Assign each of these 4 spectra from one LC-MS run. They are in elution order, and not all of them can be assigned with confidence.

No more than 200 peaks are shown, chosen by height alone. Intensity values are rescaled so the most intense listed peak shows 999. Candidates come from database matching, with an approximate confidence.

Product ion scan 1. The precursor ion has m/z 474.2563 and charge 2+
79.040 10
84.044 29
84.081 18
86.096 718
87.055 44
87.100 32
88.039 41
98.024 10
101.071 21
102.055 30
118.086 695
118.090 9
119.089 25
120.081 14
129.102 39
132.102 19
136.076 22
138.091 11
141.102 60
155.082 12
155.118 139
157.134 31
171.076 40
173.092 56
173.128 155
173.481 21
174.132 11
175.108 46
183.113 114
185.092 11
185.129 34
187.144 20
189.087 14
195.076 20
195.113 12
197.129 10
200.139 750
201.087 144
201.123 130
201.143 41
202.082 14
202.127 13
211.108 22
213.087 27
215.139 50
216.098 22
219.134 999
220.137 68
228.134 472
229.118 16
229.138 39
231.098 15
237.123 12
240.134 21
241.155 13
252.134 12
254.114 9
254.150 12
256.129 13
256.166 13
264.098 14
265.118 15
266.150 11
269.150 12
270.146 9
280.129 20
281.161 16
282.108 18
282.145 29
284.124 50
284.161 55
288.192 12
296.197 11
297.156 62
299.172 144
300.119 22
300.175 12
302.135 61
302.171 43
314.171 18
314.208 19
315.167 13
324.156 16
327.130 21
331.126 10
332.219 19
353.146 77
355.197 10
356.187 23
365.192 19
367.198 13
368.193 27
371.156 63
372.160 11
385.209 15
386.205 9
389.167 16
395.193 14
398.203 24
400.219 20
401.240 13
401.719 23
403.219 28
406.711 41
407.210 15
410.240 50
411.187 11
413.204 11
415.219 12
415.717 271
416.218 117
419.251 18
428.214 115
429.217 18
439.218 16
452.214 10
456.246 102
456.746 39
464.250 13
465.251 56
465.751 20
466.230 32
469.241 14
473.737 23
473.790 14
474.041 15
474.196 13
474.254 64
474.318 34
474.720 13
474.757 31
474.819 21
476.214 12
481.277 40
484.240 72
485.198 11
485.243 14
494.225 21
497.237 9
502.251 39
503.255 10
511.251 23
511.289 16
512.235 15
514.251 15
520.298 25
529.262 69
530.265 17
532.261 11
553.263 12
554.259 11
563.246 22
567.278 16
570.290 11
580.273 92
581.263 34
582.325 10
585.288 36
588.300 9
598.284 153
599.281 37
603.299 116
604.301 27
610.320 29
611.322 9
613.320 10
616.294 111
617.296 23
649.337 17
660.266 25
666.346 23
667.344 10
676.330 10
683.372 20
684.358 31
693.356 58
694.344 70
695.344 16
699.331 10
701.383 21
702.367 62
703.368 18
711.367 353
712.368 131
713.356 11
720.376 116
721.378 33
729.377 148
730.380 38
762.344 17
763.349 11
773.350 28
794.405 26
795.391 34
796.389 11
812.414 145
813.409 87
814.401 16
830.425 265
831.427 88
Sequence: NIAETSLTV
Match probability: 0.75
Next best: NIAETSITV [0.25]
I/L variants: identical fragment masses.
Peak identities (best match):
ion	m/z
imm E-18	84.044
imm L/I	86.096
a1	87.055
imm L/I M+1	87.100
imm E	102.055
y1	118.086
y1 M+1	119.089
internal-IA-28	157.134
internal-TS-18	171.076
internal-AE-28	173.092
internal-IA	185.129
internal-LT-28	187.144
internal-TS	189.087
internal-LT-18	197.129
a2	200.139
internal-AE	201.087
y2-18	201.123
a2 M+1	201.143
y2-18 M+1	202.127
b2-17	211.108
internal-ET-18	213.087
internal-LT	215.139
y2	219.134
y2 M+1	220.137
b2	228.134
b2 M+1	229.138
internal-ET	231.098
b3-18	281.161
b3-17	282.145
internal-AET-18	284.124
internal-TSL-18	284.161
b3	299.172
b3 M+1	300.175
internal-AET	302.135
internal-TSL	302.171
internal-IAE	314.171
y3-18	314.208
y3	332.219
internal-AETS	389.167
a4	400.219
y4-18	401.240
internal-TSLT	403.219
b4-17	411.187
internal-IAET	415.219
y4	419.251
b4	428.214
b4 M+1	429.217
p-18^2	465.251
p-18^2 M+1	465.751
p^2	474.254
p^2 M+1	474.757
b5-18	511.251
b5-17	512.235
y5	520.298
b5	529.262
b5 M+1	530.265
a6	588.300
b6-18	598.284
b6	616.294
b6 M+1	617.296
y6	649.337
a7	701.383
y7-18	702.367
y7-18 M+1	703.368
b7-18	711.367
b7-18 M+1	712.368
y7	720.376
y7 M+1	721.378
b7	729.377
b7 M+1	730.380
b8-18	812.414
b8	830.425
b8 M+1	831.427

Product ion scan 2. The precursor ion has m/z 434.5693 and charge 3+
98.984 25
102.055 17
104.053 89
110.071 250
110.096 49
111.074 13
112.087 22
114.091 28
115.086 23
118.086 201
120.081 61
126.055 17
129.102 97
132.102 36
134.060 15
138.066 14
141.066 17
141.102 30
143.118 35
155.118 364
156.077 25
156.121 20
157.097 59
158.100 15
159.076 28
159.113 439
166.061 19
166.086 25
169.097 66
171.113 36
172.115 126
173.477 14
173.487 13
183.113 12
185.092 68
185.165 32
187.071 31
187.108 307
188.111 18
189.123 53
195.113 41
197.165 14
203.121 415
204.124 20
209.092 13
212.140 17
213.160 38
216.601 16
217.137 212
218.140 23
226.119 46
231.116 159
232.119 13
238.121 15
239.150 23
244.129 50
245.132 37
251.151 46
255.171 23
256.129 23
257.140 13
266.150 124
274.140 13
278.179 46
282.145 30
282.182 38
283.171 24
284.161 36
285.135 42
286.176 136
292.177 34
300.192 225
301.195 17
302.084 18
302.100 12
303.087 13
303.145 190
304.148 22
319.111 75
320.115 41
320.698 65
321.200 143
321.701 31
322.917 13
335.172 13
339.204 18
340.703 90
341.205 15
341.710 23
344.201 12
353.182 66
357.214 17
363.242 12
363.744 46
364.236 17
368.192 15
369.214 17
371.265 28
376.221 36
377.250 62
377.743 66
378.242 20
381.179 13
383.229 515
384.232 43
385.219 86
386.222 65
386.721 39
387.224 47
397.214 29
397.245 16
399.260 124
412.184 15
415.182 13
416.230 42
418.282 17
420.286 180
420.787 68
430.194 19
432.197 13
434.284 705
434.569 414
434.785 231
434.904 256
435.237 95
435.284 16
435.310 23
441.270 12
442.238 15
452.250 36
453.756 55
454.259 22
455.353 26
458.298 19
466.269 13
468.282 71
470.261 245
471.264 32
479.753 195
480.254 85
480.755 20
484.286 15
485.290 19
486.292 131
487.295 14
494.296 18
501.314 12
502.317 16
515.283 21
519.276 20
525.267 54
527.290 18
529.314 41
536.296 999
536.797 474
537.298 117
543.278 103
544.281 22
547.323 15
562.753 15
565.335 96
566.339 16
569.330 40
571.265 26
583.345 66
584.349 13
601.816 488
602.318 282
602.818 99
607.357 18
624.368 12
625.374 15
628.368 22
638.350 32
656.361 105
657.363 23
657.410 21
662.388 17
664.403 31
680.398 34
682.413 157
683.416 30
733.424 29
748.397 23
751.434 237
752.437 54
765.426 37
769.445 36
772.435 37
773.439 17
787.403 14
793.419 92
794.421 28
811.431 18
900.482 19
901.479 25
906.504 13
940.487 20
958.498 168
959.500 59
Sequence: VMIGEDKLIHF
Match probability: 0.99
Chemical formula: C60H96N14O16S; Mass error: +0.9 ppm; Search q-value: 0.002; Taxon: Homo sapiens
Peak identities:
ion	m/z
imm E	102.055
imm M	104.053
imm H	110.071
imm H M+1	111.074
imm F	120.081
y1	166.086
a2	203.121
a2 M+1	204.124
b2	231.116
b2 M+1	232.119
y2-18	285.135
internal-GED	302.100
y2	303.145
y2 M+1	304.148
y5-17^2	320.698
b3	344.201
internal-DKL	357.214
internal-LIH	364.236
internal-IGED	415.182
y3	416.230
internal-GEDK	430.194
p^3	434.569
p^3 M+1	434.904
p^3 M+2	435.237
y7-18^2	442.238
y8^2	479.753
y8^2 M+1	480.254
y8^2 M+2	480.755
y9-18^2	527.290
y4	529.314
y9^2	536.296
y9^2 M+1	536.797
y9^2 M+2	537.298
y10^2	601.816
y10^2 M+1	602.318
y10^2 M+2	602.818
y5	657.410
y6	772.435
y6 M+1	773.439
y7	901.479
y8-18	940.487
y8	958.498
y8 M+1	959.500

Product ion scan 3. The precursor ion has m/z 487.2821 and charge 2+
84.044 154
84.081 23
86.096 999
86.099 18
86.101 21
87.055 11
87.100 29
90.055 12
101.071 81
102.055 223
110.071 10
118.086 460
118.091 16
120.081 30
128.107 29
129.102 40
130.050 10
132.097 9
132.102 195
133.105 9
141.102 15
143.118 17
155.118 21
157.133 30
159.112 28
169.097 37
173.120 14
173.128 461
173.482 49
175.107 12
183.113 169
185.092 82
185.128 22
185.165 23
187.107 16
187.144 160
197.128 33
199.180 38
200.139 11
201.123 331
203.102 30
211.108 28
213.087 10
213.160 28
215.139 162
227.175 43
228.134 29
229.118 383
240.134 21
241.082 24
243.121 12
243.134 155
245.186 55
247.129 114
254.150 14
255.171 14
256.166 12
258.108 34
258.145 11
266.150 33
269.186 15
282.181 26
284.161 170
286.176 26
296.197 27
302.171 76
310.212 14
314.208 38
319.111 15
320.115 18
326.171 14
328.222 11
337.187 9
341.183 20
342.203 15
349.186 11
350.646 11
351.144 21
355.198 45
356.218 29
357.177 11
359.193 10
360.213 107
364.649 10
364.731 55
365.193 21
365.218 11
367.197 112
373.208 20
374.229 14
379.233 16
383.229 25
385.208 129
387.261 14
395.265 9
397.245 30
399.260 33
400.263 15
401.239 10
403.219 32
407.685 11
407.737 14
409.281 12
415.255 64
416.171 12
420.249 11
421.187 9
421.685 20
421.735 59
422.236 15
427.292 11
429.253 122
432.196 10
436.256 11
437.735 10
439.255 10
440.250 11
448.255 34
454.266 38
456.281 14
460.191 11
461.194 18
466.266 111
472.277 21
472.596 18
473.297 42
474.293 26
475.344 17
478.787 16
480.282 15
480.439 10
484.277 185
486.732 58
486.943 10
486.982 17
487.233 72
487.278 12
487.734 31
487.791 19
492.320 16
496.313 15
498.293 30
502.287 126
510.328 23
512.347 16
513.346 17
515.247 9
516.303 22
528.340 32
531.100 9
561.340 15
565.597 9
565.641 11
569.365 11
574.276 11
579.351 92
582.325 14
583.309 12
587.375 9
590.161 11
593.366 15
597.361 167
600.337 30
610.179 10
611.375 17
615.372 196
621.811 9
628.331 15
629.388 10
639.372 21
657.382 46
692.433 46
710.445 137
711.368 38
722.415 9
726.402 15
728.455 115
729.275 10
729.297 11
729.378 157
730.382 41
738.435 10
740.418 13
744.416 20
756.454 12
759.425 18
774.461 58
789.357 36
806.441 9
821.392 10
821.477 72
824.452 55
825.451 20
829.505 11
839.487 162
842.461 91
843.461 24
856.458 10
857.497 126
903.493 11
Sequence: VTTAVQELL
Match probability: 0.45
Next best: TLASVQELL [0.45]
Different peptides fit this precursor.
Peak identities (best match):
ion	m/z
imm E-18	84.044
imm L/I	86.096
imm Q	101.071
imm E	102.055
y1	132.102
y1 M+1	133.105
a2	173.128
b2-18	183.113
b2	201.123
y2-18	227.175
y2	245.186
b3-18	284.161
b3	302.171
b4-18	355.198
y3-18	356.218
internal-VQE	357.177
b4	373.208
y3	374.229
b5-18	454.266
b5	472.277
y4-18	484.277
p^2	487.278
y4	502.287
b6-18	582.325
b6-17	583.309
b6	600.337
b7-18	711.368
b7	729.378
b7 M+1	730.382
b8-18	824.452
b8-18 M+1	825.451
b8	842.461
b8 M+1	843.461

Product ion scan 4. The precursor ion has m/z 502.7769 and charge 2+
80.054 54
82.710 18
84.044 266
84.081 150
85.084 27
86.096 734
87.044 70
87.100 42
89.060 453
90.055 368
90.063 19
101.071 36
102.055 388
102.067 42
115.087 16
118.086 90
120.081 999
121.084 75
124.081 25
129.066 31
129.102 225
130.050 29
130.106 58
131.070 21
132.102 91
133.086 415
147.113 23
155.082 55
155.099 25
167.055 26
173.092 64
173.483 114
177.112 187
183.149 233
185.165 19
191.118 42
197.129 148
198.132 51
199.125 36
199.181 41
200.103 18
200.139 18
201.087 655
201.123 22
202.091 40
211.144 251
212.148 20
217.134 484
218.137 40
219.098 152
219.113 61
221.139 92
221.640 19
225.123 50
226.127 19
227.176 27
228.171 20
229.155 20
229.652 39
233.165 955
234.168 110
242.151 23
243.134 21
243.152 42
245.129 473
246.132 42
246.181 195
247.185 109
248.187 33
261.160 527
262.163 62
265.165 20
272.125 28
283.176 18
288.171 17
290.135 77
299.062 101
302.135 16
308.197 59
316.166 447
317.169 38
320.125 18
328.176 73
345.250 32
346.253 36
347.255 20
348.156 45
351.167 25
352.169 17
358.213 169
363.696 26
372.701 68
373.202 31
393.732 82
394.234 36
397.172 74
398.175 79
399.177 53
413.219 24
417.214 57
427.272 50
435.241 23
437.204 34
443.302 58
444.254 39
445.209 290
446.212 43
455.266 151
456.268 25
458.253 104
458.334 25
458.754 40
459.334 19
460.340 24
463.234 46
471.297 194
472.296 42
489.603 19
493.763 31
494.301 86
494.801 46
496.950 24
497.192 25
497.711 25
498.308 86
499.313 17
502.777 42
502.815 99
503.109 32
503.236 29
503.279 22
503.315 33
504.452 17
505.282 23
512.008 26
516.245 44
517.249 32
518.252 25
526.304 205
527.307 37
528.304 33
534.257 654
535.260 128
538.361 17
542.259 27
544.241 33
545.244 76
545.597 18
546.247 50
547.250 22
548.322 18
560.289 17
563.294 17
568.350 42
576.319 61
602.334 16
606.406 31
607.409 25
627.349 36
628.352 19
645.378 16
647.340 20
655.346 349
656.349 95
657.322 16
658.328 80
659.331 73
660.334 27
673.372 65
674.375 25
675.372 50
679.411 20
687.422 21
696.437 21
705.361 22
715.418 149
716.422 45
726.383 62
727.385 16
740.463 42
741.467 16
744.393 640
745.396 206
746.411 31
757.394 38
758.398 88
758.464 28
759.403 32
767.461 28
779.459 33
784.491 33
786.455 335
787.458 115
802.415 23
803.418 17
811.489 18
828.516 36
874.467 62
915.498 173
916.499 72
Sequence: FIPLPFAEA
Match probability: 0.99
Chemical formula: C51H73N9O12; Mass error: +1.4 ppm; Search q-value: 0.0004; Taxon: Homo sapiens
Peak identities:
ion	m/z
imm E-18	84.044
imm L/I	86.096
imm L/I M+1	87.100
y1	90.055
imm E	102.055
imm F	120.081
imm F M+1	121.084
internal-IP-28	183.149
internal-FA-28	191.118
y2-18	201.087
y2-18 M+1	202.091
internal-IP	211.144
internal-IP M+1	212.148
internal-PF-28	217.134
internal-PF-28 M+1	218.137
y2	219.098
internal-FA	219.113
a2	233.165
a2 M+1	234.168
b2-18	243.152
internal-PF	245.129
internal-PF M+1	246.132
b2	261.160
b2 M+1	262.163
y3-18	272.125
y3	290.135
internal-PLP	308.197
internal-PFA	316.166
internal-PFA M+1	317.169
internal-FAE	348.156
b3	358.213
y4	437.204
a4	443.302
internal-PFAE	445.209
internal-PFAE M+1	446.212
internal-PLPF	455.266
internal-PLPF M+1	456.268
b4	471.297
b4 M+1	472.296
p^2	502.777
y5-18	516.245
internal-PLPFA	526.304
internal-PLPFA M+1	527.307
y5	534.257
y5 M+1	535.260
b5	568.350
y6	647.340
internal-PLPFAE	655.346
internal-PLPFAE M+1	656.349
a6	687.422
b6	715.418
b6 M+1	716.422
y7-18	726.383
y7-18 M+1	727.385
y7	744.393
y7 M+1	745.396
a7	758.464
b7	786.455
b7 M+1	787.458
b8	915.498
b8 M+1	916.499

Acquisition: The sample derives from Homo sapiens. The samples were not digested with a protease. Instrument = Orbitrap Fusion; fragmentation = HCD.